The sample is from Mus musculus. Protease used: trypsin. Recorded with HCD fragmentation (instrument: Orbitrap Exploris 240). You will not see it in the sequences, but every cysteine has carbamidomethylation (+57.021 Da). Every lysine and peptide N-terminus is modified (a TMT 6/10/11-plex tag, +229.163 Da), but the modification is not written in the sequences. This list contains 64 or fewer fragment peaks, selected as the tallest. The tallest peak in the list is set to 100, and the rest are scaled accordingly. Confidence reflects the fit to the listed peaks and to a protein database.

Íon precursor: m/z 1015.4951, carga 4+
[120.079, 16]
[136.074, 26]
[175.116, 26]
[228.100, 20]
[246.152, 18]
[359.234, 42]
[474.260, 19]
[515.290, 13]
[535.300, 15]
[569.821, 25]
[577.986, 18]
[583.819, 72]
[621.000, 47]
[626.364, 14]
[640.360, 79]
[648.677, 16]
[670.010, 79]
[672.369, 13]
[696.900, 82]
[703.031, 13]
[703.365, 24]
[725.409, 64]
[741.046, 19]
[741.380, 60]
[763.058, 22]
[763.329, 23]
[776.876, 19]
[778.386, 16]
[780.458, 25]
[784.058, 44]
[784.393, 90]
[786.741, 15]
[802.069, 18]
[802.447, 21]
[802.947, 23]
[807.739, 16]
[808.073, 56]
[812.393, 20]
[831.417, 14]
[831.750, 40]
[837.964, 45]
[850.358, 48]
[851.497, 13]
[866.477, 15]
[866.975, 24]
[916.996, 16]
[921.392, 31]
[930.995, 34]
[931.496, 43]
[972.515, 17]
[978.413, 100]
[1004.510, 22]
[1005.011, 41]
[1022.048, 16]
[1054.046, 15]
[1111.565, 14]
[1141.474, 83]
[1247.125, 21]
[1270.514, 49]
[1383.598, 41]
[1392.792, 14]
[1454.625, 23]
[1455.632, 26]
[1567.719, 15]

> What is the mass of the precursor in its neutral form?
Computed: 4057.951 Da. Method: (m/z − 1.00728) × 4.

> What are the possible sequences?
STDRVLGAHILGPGAGEM(ox)VNEAALALEYGASCEDIAR - 99%

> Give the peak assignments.
y1	175.116
y2	246.152
y3	359.234
y4	474.260
y6	763.329
y7	850.358
y8	921.392
y9	978.413
y10	1141.474
y11	1270.514
y12	1383.598
y13	1454.625
y14	1567.719
b8^2	515.290
b9^2	583.819
b10^2	640.360
b11	1392.792
b11^2	696.900
b12^2	725.409
b14^2	802.447
b14^3	535.300
b15^2	837.964
b16^2	866.477
b16^3	577.986
b17^2	930.995
b17^3	621.000
b18^2	1004.510
b18^3	670.010
b19^2	1054.046
b19^3	703.031
b20^3	741.046
b21^3	784.058
b22^3	807.739
b23^3	831.417
Y immonium	136.074
b19^3 M+1	703.365
b21^3 M+1	784.393
b14^2 M+1	802.947
b16^2 M+1	866.975
b17^2 M+1	931.496
b18^2 M+1	1005.011
y13 M+1	1455.632

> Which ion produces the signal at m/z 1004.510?
Identity of m/z 1004.510: b18^2 - the first 18 residues (STDRVLGAHILGPGAGEM), charge 2+.

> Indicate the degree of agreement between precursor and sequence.
That is an error of -13.0 ppm, since the calculated m/z is 1015.5083.